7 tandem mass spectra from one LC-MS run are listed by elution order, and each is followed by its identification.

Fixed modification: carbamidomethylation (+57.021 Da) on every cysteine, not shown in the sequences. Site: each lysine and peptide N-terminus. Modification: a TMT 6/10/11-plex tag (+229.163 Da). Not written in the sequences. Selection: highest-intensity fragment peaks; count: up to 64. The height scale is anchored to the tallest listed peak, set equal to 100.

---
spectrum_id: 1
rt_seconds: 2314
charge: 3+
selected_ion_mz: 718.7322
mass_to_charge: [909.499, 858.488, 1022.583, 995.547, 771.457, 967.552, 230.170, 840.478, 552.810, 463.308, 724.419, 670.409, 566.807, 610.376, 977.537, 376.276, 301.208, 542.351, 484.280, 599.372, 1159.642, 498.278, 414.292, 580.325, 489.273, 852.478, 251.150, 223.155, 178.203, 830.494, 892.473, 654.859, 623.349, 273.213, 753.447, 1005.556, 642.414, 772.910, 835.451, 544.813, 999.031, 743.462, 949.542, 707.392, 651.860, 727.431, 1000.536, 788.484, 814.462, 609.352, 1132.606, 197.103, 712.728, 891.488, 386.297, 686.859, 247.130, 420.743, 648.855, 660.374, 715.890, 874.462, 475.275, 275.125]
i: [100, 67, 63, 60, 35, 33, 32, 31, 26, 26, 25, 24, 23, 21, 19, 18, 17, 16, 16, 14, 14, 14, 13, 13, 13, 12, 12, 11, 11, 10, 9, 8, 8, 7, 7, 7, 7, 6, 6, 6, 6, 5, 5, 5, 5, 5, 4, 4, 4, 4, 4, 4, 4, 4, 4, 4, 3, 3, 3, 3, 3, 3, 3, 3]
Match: AIQGATSHHLGQNFSK (confidence 0.99)
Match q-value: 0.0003
Peaks accounted for: 909.499 (y(6)); 858.488 (b(7)); 1022.583 (y(7)); 995.547 (b(8)); 771.457 (b(6)); 967.552 (a(8)); 230.170 (tag ion); 840.478 (b(7)-H2O); 463.308 (y(2)); 724.419 (y(4)); 670.409 (b(5)); 566.807 (b(9)++); 610.376 (y(3)); 977.537 (b(8)-H2O); 376.276 (y(1)); 301.208 (b(1)); 542.351 (b(3)); 599.372 (b(4)); 1159.642 (y(8)); 498.278 (b(8)++); 414.292 (b(2)); 580.325 (y(8)++); 489.273 (b(8)-H2O++); 852.478 (y(5)); 251.150 (int HL); 223.155 (y(2)-H2O++); 830.494 (a(7)); 892.473 (y(6)-NH3); 623.349 (b(10)++); 273.213 (a(1)); 753.447 (b(6)-H2O); 1005.556 (y(7)-NH3); 642.414 (a(5)); 772.910 (b(13)++); 835.451 (y(5)-NH3); 743.462 (a(6)); 707.392 (y(4)-NH3); 651.860 (b(11)++); 1132.606 (b(9)); 712.728 (precursor-H2O+++); 891.488 (y(6)-H2O); 386.297 (a(2)); 247.130 (int HH-CO); 648.855 (y(9)++); 715.890 (b(12)++); 275.125 (int HH)

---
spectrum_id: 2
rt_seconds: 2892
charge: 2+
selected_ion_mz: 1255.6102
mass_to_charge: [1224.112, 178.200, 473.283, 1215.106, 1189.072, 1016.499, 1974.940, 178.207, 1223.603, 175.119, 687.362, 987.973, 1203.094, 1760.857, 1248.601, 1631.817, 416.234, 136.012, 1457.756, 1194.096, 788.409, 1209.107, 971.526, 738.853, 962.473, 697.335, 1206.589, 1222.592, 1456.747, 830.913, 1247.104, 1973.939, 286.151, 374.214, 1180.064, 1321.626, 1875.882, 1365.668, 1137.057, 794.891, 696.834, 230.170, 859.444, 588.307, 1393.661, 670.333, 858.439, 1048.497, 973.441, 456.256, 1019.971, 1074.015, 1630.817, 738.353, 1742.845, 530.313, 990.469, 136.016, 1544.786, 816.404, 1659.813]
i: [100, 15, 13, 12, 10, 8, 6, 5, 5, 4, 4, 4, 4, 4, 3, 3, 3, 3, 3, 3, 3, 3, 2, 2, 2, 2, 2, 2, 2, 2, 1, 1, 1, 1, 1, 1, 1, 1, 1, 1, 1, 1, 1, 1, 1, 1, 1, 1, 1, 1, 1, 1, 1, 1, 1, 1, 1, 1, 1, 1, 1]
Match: ADRDESSPYAAM[+15.9949]LAAQDVAQR (confidence 0.99)
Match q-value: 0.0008
Peaks accounted for: 473.283 (y(4)); 1223.603 (precursor-CH4SO++); 175.119 (y(1)); 687.362 (b(4)); 416.234 (b(2)); 1457.756 (y(14)-CH4SO M+1); 788.409 (a(5)); 971.526 (y(9)); 962.473 (a(7)); 697.335 (b(11)++ M+1); 1456.747 (y(14)-CH4SO); 1247.104 (precursor-NH3++); 1973.939 (b(17)-CH4SO); 286.151 (y(2)-NH3); 374.214 (y(3)); 1321.626 (b(10)); 696.834 (b(11)++); 230.170 (tag ion); 859.444 (y(8) M+1); 588.307 (y(5)); 670.333 (b(4)-NH3); 858.439 (y(8)); 973.441 (b(7)-NH3); 456.256 (y(4)-NH3); 1630.817 (y(16)-CH4SO); 990.469 (b(7)); 816.404 (b(5)); 1659.813 (b(14)-CH4SO)

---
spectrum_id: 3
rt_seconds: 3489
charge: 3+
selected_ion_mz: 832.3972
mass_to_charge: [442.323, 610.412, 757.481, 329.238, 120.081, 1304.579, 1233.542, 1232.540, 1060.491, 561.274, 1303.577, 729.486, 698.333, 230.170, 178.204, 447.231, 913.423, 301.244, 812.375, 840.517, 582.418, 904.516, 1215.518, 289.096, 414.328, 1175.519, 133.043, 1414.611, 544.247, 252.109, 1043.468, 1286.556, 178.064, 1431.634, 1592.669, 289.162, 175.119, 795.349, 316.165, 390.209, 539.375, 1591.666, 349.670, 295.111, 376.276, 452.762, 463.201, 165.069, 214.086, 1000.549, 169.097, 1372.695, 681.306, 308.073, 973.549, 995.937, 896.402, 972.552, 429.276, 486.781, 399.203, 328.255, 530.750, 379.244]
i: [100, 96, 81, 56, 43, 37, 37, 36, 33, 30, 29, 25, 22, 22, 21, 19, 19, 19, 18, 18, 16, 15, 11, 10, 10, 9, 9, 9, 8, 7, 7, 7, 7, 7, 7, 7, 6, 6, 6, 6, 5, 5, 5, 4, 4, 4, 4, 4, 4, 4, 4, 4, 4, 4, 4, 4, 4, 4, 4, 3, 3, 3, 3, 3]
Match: VIPAFM[+15.9949]CQAGDFTNHNGTGGR (confidence 0.99)
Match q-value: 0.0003
Peaks accounted for: 442.323 (b(2)); 610.412 (b(4)); 757.481 (b(5)); 329.238 (b(1)); 120.081 (immonium F); 1304.579 (y(13) M+1); 1233.542 (y(12) M+1); 1232.540 (y(12)); 1060.491 (y(10)); 561.274 (y(6)); 1303.577 (y(13)); 729.486 (a(5)); 698.333 (y(7)); 230.170 (tag ion); 447.231 (y(5)); 913.423 (y(9)); 301.244 (a(1)); 812.375 (y(8)); 840.517 (b(6)-CH4SO); 582.418 (a(4)); 904.516 (b(6)); 1215.518 (y(12)-NH3); 289.096 (int CQ); 414.328 (a(2)); 1175.519 (y(11)); 133.043 (immonium C(cam)); 1414.611 (y(14)-NH3); 544.247 (y(6)-NH3); 252.109 (int NH); 1043.468 (y(10)-NH3); 1286.556 (y(13)-NH3); 1431.634 (y(14)); 1592.669 (y(15) M+1); 289.162 (y(3)); 175.119 (y(1)); 795.349 (y(8)-NH3); 316.165 (int PAF); 390.209 (y(4)); 539.375 (b(3)); 1591.666 (y(15)); 349.670 (y(7)++); 295.111 (int FM[+15.9949]); 463.201 (int PAFM[+15.9949]); 1000.549 (b(7)-CH4SO); 169.097 (int PA); 681.306 (y(7)-NH3); 308.073 (int M[+15.9949]C); 896.402 (y(9)-NH3); 530.750 (y(10)++)

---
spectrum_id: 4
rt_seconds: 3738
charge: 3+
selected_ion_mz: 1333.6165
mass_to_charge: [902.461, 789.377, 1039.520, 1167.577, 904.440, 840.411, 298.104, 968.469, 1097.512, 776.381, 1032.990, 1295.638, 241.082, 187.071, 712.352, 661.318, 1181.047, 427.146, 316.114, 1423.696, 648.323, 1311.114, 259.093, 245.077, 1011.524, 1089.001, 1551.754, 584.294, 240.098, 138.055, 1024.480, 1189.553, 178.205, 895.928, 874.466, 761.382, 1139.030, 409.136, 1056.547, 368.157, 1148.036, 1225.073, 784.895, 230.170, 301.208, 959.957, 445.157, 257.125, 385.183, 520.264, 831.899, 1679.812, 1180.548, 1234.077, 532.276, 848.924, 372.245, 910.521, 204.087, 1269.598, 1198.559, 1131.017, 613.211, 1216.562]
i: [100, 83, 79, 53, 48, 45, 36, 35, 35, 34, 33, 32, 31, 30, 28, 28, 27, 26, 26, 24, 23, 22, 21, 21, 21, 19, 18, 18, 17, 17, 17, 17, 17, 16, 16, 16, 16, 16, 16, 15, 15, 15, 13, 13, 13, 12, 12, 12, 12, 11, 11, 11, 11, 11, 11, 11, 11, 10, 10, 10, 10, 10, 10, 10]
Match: AACEQLHQQQQQQQEETTAATLLLQGEEEGEED (confidence 0.99)
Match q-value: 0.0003
Peaks accounted for: 902.461 (b(6)); 789.377 (b(5)); 1039.520 (b(7)); 1167.577 (b(8)); 904.440 (b(13)++); 840.411 (b(12)++); 298.104 (int GEE-H2O); 968.469 (b(14)++); 1097.512 (b(16)++); 776.381 (b(11)++); 1032.990 (b(15)++); 1295.638 (b(9)); 241.082 (int EE-H2O); 187.071 (int GE); 712.352 (b(10)++); 661.318 (b(4)); 316.114 (int GEE); 1423.696 (b(10)); 648.323 (b(9)++); 1311.114 (b(21)-H2O++); 259.093 (int EE); 245.077 (y(2)-H2O); 1011.524 (a(7)); 1089.001 (b(16)-NH3++); 1551.754 (b(11)); 584.294 (b(8)++); 1024.480 (b(15)-NH3++); 1189.553 (b(18)-H2O++); 895.928 (b(13)-NH3++); 874.466 (a(6)); 761.382 (a(5)); 1139.030 (b(17)-H2O++); 1148.036 (b(17)++); 1225.073 (b(19)-H2O++); 230.170 (tag ion); 301.208 (b(1)); 959.957 (b(14)-NH3++); 445.157 (int GEEE); 257.125 (int QQ); 385.183 (int QQQ); 520.264 (b(7)++); 831.899 (b(12)-NH3++); 1679.812 (b(12)); 1234.077 (b(19)++); 532.276 (b(3)); 372.245 (b(2)); 1269.598 (b(20)++); 1198.559 (b(18)++)

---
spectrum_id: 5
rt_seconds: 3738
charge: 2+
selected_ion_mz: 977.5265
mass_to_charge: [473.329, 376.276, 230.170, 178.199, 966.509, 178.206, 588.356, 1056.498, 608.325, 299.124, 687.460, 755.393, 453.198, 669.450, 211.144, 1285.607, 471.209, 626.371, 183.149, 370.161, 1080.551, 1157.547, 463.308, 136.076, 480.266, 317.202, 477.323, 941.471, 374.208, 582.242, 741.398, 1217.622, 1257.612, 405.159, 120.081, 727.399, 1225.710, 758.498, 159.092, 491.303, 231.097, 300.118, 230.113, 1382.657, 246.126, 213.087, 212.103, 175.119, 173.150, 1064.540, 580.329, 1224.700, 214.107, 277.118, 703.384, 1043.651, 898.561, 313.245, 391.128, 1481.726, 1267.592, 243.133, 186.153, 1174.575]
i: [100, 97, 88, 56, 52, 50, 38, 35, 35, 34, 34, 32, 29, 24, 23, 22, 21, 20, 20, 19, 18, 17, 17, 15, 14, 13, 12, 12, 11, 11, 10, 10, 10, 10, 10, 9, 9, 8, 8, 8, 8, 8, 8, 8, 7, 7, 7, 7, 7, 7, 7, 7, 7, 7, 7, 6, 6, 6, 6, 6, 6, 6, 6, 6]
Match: SYQFWDTQPVPK (confidence 0.99)
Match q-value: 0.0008
Peaks accounted for: 473.329 (y(2)); 376.276 (y(1)); 230.170 (tag ion); 1056.498 (b(6)); 608.325 (b(3)); 755.393 (b(4)); 669.450 (y(4)); 1285.607 (b(8)); 1157.547 (b(7)); 136.076 (immonium Y); 480.266 (b(2)); 317.202 (b(1)); 941.471 (b(5)); 1257.612 (a(8)); 120.081 (immonium F); 727.399 (a(4)); 159.092 (immonium W); 1382.657 (b(9)); 580.329 (a(3)); 898.561 (y(6)); 1481.726 (b(10)); 1267.592 (b(8)-H2O)

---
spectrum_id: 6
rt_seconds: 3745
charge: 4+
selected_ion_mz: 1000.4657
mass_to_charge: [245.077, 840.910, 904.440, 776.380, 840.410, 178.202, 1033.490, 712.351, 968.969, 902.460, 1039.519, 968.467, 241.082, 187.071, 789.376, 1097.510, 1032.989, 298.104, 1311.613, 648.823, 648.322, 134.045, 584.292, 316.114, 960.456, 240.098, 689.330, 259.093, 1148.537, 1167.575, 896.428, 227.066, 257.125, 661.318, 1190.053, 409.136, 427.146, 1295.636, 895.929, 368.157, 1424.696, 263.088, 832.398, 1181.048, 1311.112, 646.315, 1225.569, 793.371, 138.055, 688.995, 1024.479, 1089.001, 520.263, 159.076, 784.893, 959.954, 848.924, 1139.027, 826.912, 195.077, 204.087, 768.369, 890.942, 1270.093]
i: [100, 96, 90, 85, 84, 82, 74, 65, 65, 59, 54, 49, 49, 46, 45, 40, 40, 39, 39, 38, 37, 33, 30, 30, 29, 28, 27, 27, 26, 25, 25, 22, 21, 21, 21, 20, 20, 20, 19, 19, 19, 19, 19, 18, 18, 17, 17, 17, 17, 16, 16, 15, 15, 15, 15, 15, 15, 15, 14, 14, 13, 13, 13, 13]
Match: AACEQLHQQQQQQQEETTAATLLLQGEEEGEED (confidence 0.90)
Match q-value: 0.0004
Peaks accounted for: 245.077 (y(2)-H2O); 840.910 (b(12)++ M+1); 904.440 (b(13)++); 776.380 (b(11)++); 840.410 (b(12)++); 1033.490 (b(15)++ M+1); 712.351 (b(10)++); 968.969 (b(14)++ M+1); 902.460 (b(6)); 1039.519 (b(7)); 968.467 (b(14)++); 241.082 (int EE-H2O); 187.071 (int GE); 789.376 (b(5)); 1097.510 (b(16)++); 1032.989 (b(15)++); 298.104 (int GEE-H2O); 1311.613 (b(21)-NH3++); 648.823 (b(9)++ M+1); 648.322 (b(9)++); 134.045 (y(1)); 584.292 (b(8)++); 316.114 (int GEE); 960.456 (b(14)-NH3++ M+1); 259.093 (int EE); 1167.575 (b(8)); 896.428 (b(13)-NH3++ M+1); 257.125 (int QQ); 661.318 (b(4)); 1190.053 (b(18)-NH3++); 1295.636 (b(9)); 895.929 (b(13)-NH3++); 1424.696 (b(23)-NH3++); 263.088 (y(2)); 1311.112 (b(21)-H2O++); 1225.569 (b(19)-NH3++); 1024.479 (b(15)-NH3++); 1089.001 (b(16)-NH3++); 520.263 (b(7)++); 159.076 (int GE-CO); 959.954 (b(14)-NH3++); 1139.027 (b(17)-H2O++)

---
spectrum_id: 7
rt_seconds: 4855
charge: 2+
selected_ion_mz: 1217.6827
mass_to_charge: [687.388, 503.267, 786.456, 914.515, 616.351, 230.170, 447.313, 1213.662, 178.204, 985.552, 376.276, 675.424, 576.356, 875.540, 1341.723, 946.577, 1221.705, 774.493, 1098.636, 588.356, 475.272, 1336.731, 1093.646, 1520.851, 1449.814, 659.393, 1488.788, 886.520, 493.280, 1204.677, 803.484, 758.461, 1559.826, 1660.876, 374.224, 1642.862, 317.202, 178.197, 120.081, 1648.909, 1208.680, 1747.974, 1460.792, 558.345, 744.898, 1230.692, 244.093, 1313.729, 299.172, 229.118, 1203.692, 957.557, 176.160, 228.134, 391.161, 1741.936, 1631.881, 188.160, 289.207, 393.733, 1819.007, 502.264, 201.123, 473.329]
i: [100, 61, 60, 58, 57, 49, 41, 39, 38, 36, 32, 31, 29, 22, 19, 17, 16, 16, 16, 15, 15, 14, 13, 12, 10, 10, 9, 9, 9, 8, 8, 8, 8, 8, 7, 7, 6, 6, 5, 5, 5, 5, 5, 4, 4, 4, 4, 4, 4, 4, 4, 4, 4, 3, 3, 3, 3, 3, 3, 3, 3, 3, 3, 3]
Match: SGELAVQALDQFATVVEAK (confidence 0.99)
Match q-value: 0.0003
Peaks accounted for: 687.388 (b(5)); 503.267 (b(3)); 786.456 (b(6)); 914.515 (b(7)); 616.351 (b(4)); 230.170 (tag ion); 447.313 (y(2)); 1213.662 (b(10)); 985.552 (b(8)); 376.276 (y(1)); 675.424 (y(4)); 576.356 (y(3)); 875.540 (y(6)); 1341.723 (b(11)); 946.577 (y(7)); 1221.705 (y(9)); 774.493 (y(5)); 1098.636 (b(9)); 588.356 (a(4)); 475.272 (a(3)); 1336.731 (y(10)); 1093.646 (y(8)); 1520.851 (y(12)); 1449.814 (y(11)); 659.393 (a(5)); 1488.788 (b(12)); 886.520 (a(7)); 1204.677 (y(9)-NH3); 758.461 (a(6)); 1559.826 (b(13)); 1660.876 (b(14)); 374.224 (b(2)); 1642.862 (b(14)-H2O); 317.202 (b(1)); 120.081 (immonium F); 1648.909 (y(13)); 1208.680 (precursor-H2O++); 1747.974 (y(14)); 1460.792 (a(12)); 558.345 (y(3)-H2O); 244.093 (int DQ); 1313.729 (a(11)); 299.172 (int AVQ); 229.118 (int LD); 1203.692 (y(9)-H2O); 957.557 (y(16)-H2O++); 228.134 (int VQ); 391.161 (int DQF); 1741.936 (b(15)-H2O); 1631.881 (y(13)-NH3); 289.207 (a(1)); 1819.007 (y(15)); 201.123 (int TV)

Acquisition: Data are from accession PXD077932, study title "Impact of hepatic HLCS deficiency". Species sampled: Mus musculus. Experimental condition: run type: fraction series; material: liver; genotype: Hlcs floxed; time: 24 h fasted; tmt mix: eGFP-injected control and iCre-injected Hlcs liver knockout; fraction: 8. Digest: trypsin. Mass spectrometer Orbitrap Fusion Lumos, fragmentation HCD.